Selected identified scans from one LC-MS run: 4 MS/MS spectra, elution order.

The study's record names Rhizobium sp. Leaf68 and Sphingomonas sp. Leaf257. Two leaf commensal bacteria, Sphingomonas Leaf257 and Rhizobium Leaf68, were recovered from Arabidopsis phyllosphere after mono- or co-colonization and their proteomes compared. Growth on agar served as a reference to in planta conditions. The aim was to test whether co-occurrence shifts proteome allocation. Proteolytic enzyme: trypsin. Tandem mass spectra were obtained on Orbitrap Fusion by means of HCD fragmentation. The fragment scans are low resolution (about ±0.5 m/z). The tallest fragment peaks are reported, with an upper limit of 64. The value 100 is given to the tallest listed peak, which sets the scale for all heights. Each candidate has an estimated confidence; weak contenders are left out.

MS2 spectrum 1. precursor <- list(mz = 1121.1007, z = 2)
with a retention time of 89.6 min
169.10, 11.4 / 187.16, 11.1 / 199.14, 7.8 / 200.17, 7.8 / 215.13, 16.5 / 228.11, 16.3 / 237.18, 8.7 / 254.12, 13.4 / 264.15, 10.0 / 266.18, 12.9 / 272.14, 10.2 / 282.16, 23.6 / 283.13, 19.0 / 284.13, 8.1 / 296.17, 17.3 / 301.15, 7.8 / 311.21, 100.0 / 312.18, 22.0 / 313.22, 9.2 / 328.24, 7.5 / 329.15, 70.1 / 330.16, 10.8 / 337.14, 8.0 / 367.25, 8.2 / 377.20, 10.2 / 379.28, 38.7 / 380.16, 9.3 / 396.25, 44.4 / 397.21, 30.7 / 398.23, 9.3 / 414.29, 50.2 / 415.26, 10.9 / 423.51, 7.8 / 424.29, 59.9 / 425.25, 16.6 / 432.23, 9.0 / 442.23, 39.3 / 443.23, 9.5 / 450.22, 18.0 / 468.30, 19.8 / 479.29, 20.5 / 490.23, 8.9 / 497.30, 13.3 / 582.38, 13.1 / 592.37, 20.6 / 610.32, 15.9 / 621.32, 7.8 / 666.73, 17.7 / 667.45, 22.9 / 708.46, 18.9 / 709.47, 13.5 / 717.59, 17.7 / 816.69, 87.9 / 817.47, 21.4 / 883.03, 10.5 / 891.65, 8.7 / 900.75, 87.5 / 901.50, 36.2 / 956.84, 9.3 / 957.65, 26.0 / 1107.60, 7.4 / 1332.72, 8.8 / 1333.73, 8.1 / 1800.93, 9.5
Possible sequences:
1. GGITLPAPTTPGASAQLSMLTTR | 90%
2. GGITLPAPTTPGAAAQLSM[Oxidation]LTTR | 5%
The fragments do not clearly separate these candidates.
Modified residues: none
Calculated monoisotopic mass: 2240.1835 Da
Stretches of unproven order: G1-I3, P6-A7, P8-T9, P11-A13, S14-L17, T21-R23
Assigned peaks, taking the likeliest candidate:
169.10, 11.4 = n/a / 187.16, 11.1 = n/a / 199.14, 7.8 = n/a / 200.17, 7.8 = a3 / 215.13, 16.5 = n/a / 228.11, 16.3 = b3 / 237.18, 8.7 = n/a / 254.12, 13.4 = n/a / 264.15, 10.0 = n/a / 266.18, 12.9 = n/a / 272.14, 10.2 = n/a / 282.16, 23.6 = n/a / 283.13, 19.0 = n/a / 284.13, 8.1 = n/a / 296.17, 17.3 = n/a / 301.15, 7.8 = a4 / 311.21, 100.0 = b4-H2O / 312.18, 22.0 = n/a / 313.22, 9.2 = n/a / 328.24, 7.5 = n/a / 329.15, 70.1 = b4 / 330.16, 10.8 = n/a / 337.14, 8.0 = n/a / 367.25, 8.2 = n/a / 377.20, 10.2 = y3 / 379.28, 38.7 = n/a / 380.16, 9.3 = n/a / 396.25, 44.4 = n/a / 397.21, 30.7 = n/a / 398.23, 9.3 = n/a / 414.29, 50.2 = a5 / 415.26, 10.9 = n/a / 423.51, 7.8 = n/a / 424.29, 59.9 = b5-H2O / 425.25, 16.6 = b5-H2O 13C / 432.23, 9.0 = n/a / 442.23, 39.3 = b5 / 443.23, 9.5 = b5 13C / 450.22, 18.0 = n/a / 468.30, 19.8 = n/a / 479.29, 20.5 = n/a / 490.23, 8.9 = y4 / 497.30, 13.3 = n/a / 582.38, 13.1 = a7 / 592.37, 20.6 = b7-H2O / 610.32, 15.9 = b7 / 621.32, 7.8 = y5 / 666.73, 17.7 = y13++ / 667.45, 22.9 = n/a / 708.46, 18.9 = y6 / 709.47, 13.5 = n/a / 717.59, 17.7 = y14++ / 816.69, 87.9 = y16++ / 817.47, 21.4 = n/a / 883.03, 10.5 = n/a / 891.65, 8.7 = b10-H2O or y18-H2O++ / 900.75, 87.5 = y18++ / 901.50, 36.2 = n/a / 956.84, 9.3 = y19++ / 957.65, 26.0 = n/a / 1107.60, 7.4 = y10 / 1332.72, 8.8 = y13 / 1333.73, 8.1 = y13 13C / 1800.93, 9.5 = n/a

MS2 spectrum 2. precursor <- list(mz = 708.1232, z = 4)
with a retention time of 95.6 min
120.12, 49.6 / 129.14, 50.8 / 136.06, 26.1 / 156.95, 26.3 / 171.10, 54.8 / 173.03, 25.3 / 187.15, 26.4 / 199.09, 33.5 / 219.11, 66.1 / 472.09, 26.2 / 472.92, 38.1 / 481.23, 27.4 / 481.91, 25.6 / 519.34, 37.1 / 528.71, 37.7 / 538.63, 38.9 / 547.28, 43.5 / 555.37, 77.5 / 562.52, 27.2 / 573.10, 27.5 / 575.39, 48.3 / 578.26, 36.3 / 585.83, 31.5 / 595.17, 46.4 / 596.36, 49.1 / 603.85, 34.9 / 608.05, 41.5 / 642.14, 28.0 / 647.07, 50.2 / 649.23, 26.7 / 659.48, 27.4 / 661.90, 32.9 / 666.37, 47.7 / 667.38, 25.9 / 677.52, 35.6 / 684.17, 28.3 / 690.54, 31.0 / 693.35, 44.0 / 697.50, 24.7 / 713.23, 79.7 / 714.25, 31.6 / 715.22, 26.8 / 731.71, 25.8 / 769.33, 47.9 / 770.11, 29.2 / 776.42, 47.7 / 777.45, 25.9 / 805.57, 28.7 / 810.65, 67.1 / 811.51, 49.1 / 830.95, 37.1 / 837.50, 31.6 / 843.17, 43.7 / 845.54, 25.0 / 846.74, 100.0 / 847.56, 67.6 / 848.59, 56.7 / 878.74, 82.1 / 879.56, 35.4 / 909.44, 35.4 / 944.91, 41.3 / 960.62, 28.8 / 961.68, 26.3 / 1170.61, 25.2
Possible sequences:
1. GRFITPSDSLAM[Oxidation]LAANAHLAPAYAGGLK | 99%
Modified residues: oxidation on M12
Calculated monoisotopic mass: 2828.4643 Da
Stretches of unproven order: G1-T5, P6-L10, N16-H18, P21-K28
Assigned peaks:
120.12, 49.6 = imm F / 129.14, 50.8 = y1-H2O / 136.06, 26.1 = imm Y / 156.95, 26.3 = n/a / 171.10, 54.8 = n/a / 173.03, 25.3 = n/a / 187.15, 26.4 = n/a / 199.09, 33.5 = n/a / 219.11, 66.1 = n/a / 472.09, 26.2 = n/a / 472.92, 38.1 = n/a / 481.23, 27.4 = b9++ or y10++ / 481.91, 25.6 = n/a / 519.34, 37.1 = n/a / 528.71, 37.7 = n/a / 538.63, 38.9 = n/a / 547.28, 43.5 = n/a / 555.37, 77.5 = n/a / 562.52, 27.2 = y17+++ / 573.10, 27.5 = n/a / 575.39, 48.3 = b5 / 578.26, 36.3 = n/a / 585.83, 31.5 = n/a / 595.17, 46.4 = n/a / 596.36, 49.1 = n/a / 603.85, 34.9 = n/a / 608.05, 41.5 = n/a / 642.14, 28.0 = y13++ / 647.07, 50.2 = b12++ / 649.23, 26.7 = n/a / 659.48, 27.4 = n/a / 661.90, 32.9 = b19+++ / 666.37, 47.7 = n/a / 667.38, 25.9 = n/a / 677.52, 35.6 = y14++ / 684.17, 28.3 = n/a / 690.54, 31.0 = n/a / 693.35, 44.0 = n/a / 697.50, 24.7 = n/a / 713.23, 79.7 = y15++ / 714.25, 31.6 = n/a / 715.22, 26.8 = n/a / 731.71, 25.8 = n/a / 769.33, 47.9 = y16++ / 770.11, 29.2 = n/a / 776.42, 47.7 = y8 / 777.45, 25.9 = y8 13C / 805.57, 28.7 = n/a / 810.65, 67.1 = n/a / 811.51, 49.1 = n/a / 830.95, 37.1 = n/a / 837.50, 31.6 = n/a / 843.17, 43.7 = y17++ / 845.54, 25.0 = n/a / 846.74, 100.0 = n/a / 847.56, 67.6 = n/a / 848.59, 56.7 = n/a / 878.74, 82.1 = y18++ / 879.56, 35.4 = n/a / 909.44, 35.4 = n/a / 944.91, 41.3 = n/a / 960.62, 28.8 = y10 / 961.68, 26.3 = n/a / 1170.61, 25.2 = n/a

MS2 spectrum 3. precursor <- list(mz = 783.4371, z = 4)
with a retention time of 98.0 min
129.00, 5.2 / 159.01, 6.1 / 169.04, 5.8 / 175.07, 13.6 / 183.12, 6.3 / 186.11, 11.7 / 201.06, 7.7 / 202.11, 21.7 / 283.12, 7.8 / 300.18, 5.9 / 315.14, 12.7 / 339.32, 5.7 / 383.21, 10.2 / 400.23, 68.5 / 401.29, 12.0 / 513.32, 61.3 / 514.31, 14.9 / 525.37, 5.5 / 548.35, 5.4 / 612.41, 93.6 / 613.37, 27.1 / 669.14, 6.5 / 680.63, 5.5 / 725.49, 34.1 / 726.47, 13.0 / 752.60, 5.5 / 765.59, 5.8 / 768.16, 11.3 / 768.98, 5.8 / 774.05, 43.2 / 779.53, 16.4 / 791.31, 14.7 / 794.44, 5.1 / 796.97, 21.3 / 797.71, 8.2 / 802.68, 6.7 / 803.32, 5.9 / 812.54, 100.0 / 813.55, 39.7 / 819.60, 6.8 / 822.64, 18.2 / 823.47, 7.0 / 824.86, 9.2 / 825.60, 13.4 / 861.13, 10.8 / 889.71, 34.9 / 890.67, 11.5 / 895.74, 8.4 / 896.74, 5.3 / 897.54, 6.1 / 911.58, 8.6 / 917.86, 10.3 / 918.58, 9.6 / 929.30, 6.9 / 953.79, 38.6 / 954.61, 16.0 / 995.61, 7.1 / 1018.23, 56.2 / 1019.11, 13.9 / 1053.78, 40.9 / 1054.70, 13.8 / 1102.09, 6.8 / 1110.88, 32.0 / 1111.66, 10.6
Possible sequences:
1. LAAEKGVTAAQLALAWVLSQGDDIVPIPGAR | 90%
Modified residues: none
Calculated monoisotopic mass: 3129.7186 Da
Stretches of unproven order: L1-A13, A15-D23, I24-I27, P28-A30
Assigned peaks:
129.00, 5.2 = n/a / 159.01, 6.1 = imm W / 169.04, 5.8 = n/a / 175.07, 13.6 = y1 / 183.12, 6.3 = n/a / 186.11, 11.7 = n/a / 201.06, 7.7 = n/a / 202.11, 21.7 = n/a / 283.12, 7.8 = n/a / 300.18, 5.9 = n/a / 315.14, 12.7 = n/a / 339.32, 5.7 = n/a / 383.21, 10.2 = y4-NH3 / 400.23, 68.5 = y4 / 401.29, 12.0 = y4 13C / 513.32, 61.3 = y5 or b5 / 514.31, 14.9 = n/a / 525.37, 5.5 = n/a / 548.35, 5.4 = n/a / 612.41, 93.6 = n/a / 613.37, 27.1 = n/a / 669.14, 6.5 = n/a / 680.63, 5.5 = n/a / 725.49, 34.1 = n/a / 726.47, 13.0 = n/a / 752.60, 5.5 = n/a / 765.59, 5.8 = n/a / 768.16, 11.3 = n/a / 768.98, 5.8 = n/a / 774.05, 43.2 = n/a / 779.53, 16.4 = n/a / 791.31, 14.7 = n/a / 794.44, 5.1 = n/a / 796.97, 21.3 = n/a / 797.71, 8.2 = n/a / 802.68, 6.7 = n/a / 803.32, 5.9 = n/a / 812.54, 100.0 = n/a / 813.55, 39.7 = n/a / 819.60, 6.8 = n/a / 822.64, 18.2 = y8 / 823.47, 7.0 = n/a / 824.86, 9.2 = n/a / 825.60, 13.4 = n/a / 861.13, 10.8 = n/a / 889.71, 34.9 = n/a / 890.67, 11.5 = n/a / 895.74, 8.4 = n/a / 896.74, 5.3 = n/a / 897.54, 6.1 = y17++ / 911.58, 8.6 = n/a / 917.86, 10.3 = n/a / 918.58, 9.6 = n/a / 929.30, 6.9 = n/a / 953.79, 38.6 = y18++ / 954.61, 16.0 = n/a / 995.61, 7.1 = n/a / 1018.23, 56.2 = n/a / 1019.11, 13.9 = n/a / 1053.78, 40.9 = n/a / 1054.70, 13.8 = n/a / 1102.09, 6.8 = n/a / 1110.88, 32.0 = n/a / 1111.66, 10.6 = n/a

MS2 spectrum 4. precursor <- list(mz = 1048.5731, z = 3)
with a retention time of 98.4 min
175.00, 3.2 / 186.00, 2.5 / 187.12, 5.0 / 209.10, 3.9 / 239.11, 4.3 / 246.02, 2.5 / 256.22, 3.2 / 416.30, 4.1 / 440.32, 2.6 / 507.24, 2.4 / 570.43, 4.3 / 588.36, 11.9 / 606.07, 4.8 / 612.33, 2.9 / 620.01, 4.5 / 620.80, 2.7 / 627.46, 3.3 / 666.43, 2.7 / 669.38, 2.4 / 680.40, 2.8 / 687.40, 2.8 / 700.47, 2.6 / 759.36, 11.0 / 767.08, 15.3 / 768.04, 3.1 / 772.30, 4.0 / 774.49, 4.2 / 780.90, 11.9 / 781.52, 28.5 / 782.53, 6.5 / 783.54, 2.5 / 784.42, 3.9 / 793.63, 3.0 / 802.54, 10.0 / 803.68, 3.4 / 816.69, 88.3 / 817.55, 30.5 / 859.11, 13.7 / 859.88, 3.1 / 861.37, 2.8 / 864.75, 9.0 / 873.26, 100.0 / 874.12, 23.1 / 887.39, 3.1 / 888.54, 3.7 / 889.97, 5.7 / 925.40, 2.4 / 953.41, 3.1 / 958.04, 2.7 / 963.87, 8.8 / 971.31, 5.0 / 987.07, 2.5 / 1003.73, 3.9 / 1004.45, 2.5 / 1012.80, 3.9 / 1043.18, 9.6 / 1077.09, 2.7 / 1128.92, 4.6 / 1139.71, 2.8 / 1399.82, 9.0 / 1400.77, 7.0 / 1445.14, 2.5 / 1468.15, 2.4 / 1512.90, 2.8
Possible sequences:
1. VRPQETAPFLVGQHAIPVTVDEFPLVQR | 99%
Modified residues: none
Calculated monoisotopic mass: 3142.6928 Da
Stretches of unproven order: V1-R2, P3-P8, F9-L10, G12-H14, P17-V18, T19-D21, P24-R28
Assigned peaks:
175.00, 3.2 = n/a / 186.00, 2.5 = n/a / 187.12, 5.0 = n/a / 209.10, 3.9 = n/a / 239.11, 4.3 = b2-NH3 / 246.02, 2.5 = n/a / 256.22, 3.2 = b2 / 416.30, 4.1 = n/a / 440.32, 2.6 = b8++ / 507.24, 2.4 = n/a / 570.43, 4.3 = b10++ / 588.36, 11.9 = n/a / 606.07, 4.8 = n/a / 612.33, 2.9 = y5 / 620.01, 4.5 = b11++ / 620.80, 2.7 = n/a / 627.46, 3.3 = n/a / 666.43, 2.7 = n/a / 669.38, 2.4 = n/a / 680.40, 2.8 = n/a / 687.40, 2.8 = n/a / 700.47, 2.6 = y12++ / 759.36, 11.0 = y6 / 767.08, 15.3 = n/a / 768.04, 3.1 = n/a / 772.30, 4.0 = n/a / 774.49, 4.2 = n/a / 780.90, 11.9 = b14++ / 781.52, 28.5 = n/a / 782.53, 6.5 = n/a / 783.54, 2.5 = n/a / 784.42, 3.9 = n/a / 793.63, 3.0 = n/a / 802.54, 10.0 = n/a / 803.68, 3.4 = n/a / 816.69, 88.3 = b15++ / 817.55, 30.5 = n/a / 859.11, 13.7 = n/a / 859.88, 3.1 = n/a / 861.37, 2.8 = n/a / 864.75, 9.0 = n/a / 873.26, 100.0 = b16++ / 874.12, 23.1 = n/a / 887.39, 3.1 = n/a / 888.54, 3.7 = y7 / 889.97, 5.7 = n/a / 925.40, 2.4 = n/a / 953.41, 3.1 = n/a / 958.04, 2.7 = n/a / 963.87, 8.8 = y26+++ / 971.31, 5.0 = b18++ / 987.07, 2.5 = n/a / 1003.73, 3.9 = n/a / 1004.45, 2.5 = n/a / 1012.80, 3.9 = n/a / 1043.18, 9.6 = n/a / 1077.09, 2.7 = n/a / 1128.92, 4.6 = b21++ / 1139.71, 2.8 = b10 / 1399.82, 9.0 = y12 / 1400.77, 7.0 = y12 13C / 1445.14, 2.5 = n/a / 1468.15, 2.4 = n/a / 1512.90, 2.8 = y13